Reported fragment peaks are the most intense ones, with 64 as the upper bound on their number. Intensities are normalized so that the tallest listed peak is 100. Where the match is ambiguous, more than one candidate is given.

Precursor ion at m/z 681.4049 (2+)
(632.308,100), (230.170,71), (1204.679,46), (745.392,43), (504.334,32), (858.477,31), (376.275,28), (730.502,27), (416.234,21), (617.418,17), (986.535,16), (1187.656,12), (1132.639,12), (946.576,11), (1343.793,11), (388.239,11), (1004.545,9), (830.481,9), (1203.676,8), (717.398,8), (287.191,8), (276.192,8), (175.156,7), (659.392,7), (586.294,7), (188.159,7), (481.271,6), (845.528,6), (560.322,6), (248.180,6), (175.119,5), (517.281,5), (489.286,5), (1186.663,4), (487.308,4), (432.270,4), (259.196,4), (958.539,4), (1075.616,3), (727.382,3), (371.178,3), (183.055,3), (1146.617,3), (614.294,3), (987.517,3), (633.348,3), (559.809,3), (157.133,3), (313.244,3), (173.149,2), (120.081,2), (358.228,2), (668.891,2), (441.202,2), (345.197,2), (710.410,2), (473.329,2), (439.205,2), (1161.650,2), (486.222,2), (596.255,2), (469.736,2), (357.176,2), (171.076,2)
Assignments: {"y1": 376.275, "y2": 504.334, "y3": 617.418, "y4": 730.502, "y5": 845.528, "y6": 946.576, "y7": 1075.616, "b1": 287.191, "b2": 416.234, "b3": 517.281, "b4": 632.308, "b5": 745.392, "b6": 858.477, "b7": 986.535, "y2-NH3": 487.308, "b4-H2O": 614.294, "b5-H2O": 727.382, "a1": 259.196, "a2": 388.239, "a3": 489.286, "a5": 717.398, "a6": 830.481, "a7": 958.539, "tag ion": 230.170}
Candidate: [+229.1629]-GETDLIQK[+229.1629], 99%
PTMs: a TMT 6/10/11-plex tag on the N-terminus and a TMT 6/10/11-plex tag on K8 | Calculated mass: 1360.7968 Da | Error: -1.1 ppm | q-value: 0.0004 | Protein's organism: Mus musculus | Neutral mass: 1360.795 Da

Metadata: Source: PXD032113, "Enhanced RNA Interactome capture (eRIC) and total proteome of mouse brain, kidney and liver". This one is from Mus musculus. The sample: strain: C57BL/6J; genotype: wild type. Cleaved with trypsin. Acquisition instrument: Orbitrap Fusion Lumos.